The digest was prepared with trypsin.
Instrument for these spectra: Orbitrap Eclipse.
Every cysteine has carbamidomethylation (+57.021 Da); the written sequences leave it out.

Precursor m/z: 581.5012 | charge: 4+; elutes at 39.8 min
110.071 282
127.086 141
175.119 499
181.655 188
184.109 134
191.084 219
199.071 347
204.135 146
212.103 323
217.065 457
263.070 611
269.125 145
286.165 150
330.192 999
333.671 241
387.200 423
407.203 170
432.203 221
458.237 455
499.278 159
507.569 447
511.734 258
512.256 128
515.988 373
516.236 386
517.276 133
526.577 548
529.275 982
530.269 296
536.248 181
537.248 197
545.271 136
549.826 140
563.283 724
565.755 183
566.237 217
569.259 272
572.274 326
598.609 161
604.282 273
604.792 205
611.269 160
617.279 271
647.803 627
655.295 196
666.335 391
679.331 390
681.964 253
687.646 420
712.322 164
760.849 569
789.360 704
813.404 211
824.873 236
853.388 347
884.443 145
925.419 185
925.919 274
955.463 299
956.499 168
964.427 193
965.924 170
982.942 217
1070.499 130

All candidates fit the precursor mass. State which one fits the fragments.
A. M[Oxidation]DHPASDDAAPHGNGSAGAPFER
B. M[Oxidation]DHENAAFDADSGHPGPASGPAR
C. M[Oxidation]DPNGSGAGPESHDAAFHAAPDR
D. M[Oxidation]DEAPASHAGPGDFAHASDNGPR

The answer is C, M[Oxidation]DPNGSGAGPESHDAAFHAAPDR. A count of matched b and y ions gives 3 for A, 4 for B, 27 for C and 5 for D.

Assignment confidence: 0.99
Peak labels: immonium H 110.071 | y(1) 175.119 | int PN-CO 184.109 | b(2)-CH4SO 199.071 | int PN 212.103 | b(2) 263.070 | int PNG 269.125 | y(6)++ 333.671 | y(3) 387.200 | y(7)++ 407.203 | y(12)+++ 432.203 | y(4) 458.237 | y(14)+++ 507.569 | y(21)++++ 515.988 | y(21)++++ 13C 516.236 | y(15)+++ 526.577 | y(5) 529.275 | y(17)+++ 569.259 | y(11)++ 604.282 | y(19)+++ 617.279 | y(12)++ 647.803 | y(20)+++ 655.295 | y(6) 666.335 | y(21)+++ 687.646 | y(13)++ 712.322 | y(14)++ 760.849 | y(15)++ 789.360 | y(7) 813.404 | y(16)++ 824.873 | y(17)++ 853.388 | y(8) 884.443 | y(19)++ 925.419 | y(19)++ 13C 925.919 | y(9) 955.463 | y(10) 1070.499